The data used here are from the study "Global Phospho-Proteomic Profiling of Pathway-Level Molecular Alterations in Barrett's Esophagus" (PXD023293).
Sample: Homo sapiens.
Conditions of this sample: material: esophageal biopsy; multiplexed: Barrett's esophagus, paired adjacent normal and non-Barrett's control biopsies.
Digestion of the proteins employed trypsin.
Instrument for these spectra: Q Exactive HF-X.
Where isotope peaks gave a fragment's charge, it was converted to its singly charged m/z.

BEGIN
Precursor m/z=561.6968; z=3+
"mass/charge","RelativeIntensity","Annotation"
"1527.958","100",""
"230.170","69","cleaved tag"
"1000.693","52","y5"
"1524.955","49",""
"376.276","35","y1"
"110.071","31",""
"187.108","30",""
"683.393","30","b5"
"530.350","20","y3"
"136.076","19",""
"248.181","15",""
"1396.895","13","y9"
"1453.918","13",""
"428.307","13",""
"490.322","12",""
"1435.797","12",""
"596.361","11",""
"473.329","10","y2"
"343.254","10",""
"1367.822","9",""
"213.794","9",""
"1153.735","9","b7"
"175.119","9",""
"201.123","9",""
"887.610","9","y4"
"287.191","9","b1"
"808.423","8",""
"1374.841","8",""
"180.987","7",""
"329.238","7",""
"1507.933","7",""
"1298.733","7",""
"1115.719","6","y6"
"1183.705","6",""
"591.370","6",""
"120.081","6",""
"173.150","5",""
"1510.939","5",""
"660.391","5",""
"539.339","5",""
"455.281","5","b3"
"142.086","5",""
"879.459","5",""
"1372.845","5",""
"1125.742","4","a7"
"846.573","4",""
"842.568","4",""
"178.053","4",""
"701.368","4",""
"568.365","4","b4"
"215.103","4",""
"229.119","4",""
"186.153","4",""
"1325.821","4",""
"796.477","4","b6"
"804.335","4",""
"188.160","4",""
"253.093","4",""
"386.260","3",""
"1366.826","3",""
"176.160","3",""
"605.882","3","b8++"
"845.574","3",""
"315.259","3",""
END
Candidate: (tmt)-GPALDIK(tmt)GPK(tmt)
Chance of being right: 99%
Not ruled out: none in contention
PTMs: a TMT 6/10/11-plex tag on the N-terminus, a TMT 6/10/11-plex tag on K7 and a TMT 6/10/11-plex tag on K10; Elemental formula: C69[13C]12H138N15[15N]3O19; Calculated mass: 1682.0699 Da; Precursor mass error: -0.8 ppm; Protein match: Neuroblast differentiation-associated protein AHNAK (AHNAK, Q09666); Taxon: Homo sapiens; Neutral mass: 1682.069 Da; Residues whose order the peaks leave open: P2-A3